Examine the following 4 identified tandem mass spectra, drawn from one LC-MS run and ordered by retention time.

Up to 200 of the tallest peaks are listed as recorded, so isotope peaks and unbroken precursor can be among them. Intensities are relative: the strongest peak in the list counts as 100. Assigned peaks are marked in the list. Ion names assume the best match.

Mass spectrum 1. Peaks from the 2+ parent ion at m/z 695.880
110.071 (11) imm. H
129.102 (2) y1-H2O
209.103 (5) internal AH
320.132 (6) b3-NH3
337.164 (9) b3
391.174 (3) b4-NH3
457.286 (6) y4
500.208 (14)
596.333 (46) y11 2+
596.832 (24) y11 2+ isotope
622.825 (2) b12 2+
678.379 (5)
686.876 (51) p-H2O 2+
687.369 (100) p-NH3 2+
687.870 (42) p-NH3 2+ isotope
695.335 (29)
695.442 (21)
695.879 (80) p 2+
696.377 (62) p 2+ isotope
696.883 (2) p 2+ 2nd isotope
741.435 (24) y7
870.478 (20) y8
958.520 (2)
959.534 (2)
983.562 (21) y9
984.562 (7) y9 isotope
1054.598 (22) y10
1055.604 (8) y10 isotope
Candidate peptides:
1. QAHALEGQVGRPK (confidence 99%)
Theoretical neutral mass: 1389.7477 Da
Intensity explained: 88%
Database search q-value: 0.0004
Measured neutral mass: 1389.745 Da

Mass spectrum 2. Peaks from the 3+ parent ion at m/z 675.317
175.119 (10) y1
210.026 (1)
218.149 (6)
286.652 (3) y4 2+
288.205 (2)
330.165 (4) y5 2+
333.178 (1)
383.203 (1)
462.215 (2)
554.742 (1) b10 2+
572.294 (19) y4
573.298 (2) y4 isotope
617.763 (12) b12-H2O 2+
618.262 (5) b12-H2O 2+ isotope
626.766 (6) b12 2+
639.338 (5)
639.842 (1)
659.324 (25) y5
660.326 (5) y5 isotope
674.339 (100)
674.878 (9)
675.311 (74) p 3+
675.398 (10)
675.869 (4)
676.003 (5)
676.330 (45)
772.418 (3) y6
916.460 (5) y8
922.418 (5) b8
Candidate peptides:
1. LGNFHHDTGEGSISPYHR (confidence 90%)
Theoretical neutral mass: 2022.9296 Da
Intensity explained: 48%
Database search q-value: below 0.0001
Measured neutral mass: 2022.929 Da

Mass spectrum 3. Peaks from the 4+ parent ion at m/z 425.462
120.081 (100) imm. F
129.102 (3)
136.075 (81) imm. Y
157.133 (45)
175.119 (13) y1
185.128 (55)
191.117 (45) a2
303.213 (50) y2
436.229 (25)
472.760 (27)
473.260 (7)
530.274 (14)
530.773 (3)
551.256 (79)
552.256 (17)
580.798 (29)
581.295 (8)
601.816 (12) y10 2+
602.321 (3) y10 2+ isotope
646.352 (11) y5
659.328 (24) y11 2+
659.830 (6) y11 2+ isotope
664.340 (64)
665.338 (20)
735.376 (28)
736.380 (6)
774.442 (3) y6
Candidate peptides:
1. AFYDGNAWKVEDKR (confidence 90%)
Theoretical neutral mass: 1697.8162 Da
Intensity explained: 45%
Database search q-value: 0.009
Measured neutral mass: 1697.819 Da

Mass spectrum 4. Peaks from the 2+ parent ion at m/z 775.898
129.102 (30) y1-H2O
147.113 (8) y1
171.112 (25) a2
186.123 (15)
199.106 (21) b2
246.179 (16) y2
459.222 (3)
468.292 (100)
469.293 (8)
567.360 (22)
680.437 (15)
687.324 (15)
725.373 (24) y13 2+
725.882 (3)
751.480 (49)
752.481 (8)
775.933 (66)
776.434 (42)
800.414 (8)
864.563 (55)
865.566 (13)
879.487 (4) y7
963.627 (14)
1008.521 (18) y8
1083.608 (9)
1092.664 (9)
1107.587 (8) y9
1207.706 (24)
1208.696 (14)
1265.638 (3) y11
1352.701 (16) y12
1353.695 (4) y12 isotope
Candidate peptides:
1. TPSGTVEYEIVEVK (confidence 99%)
Theoretical neutral mass: 1549.7876 Da
Intensity explained: 26%
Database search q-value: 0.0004
Measured neutral mass: 1549.781 Da
Probable second peptide in the scan: ASGKDEVIALVPPVR, charge 2, m/z 775.95; its peaks: y4 (468.292), y5 (567.360), y6 (680.437), b7 (687.324), y7 (751.480), b8 (800.414), y8 (864.563), y9 (963.627), y10 (1092.664), y11 (1207.706)

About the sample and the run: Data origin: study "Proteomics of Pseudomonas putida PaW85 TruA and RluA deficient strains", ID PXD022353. Sample: Pseudomonas putida KT2440. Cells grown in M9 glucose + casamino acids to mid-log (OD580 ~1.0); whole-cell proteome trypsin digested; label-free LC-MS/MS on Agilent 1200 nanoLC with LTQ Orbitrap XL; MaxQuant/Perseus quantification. Peptides were produced with trypsin as the protease. Instrument for these spectra: LTQ Orbitrap XL.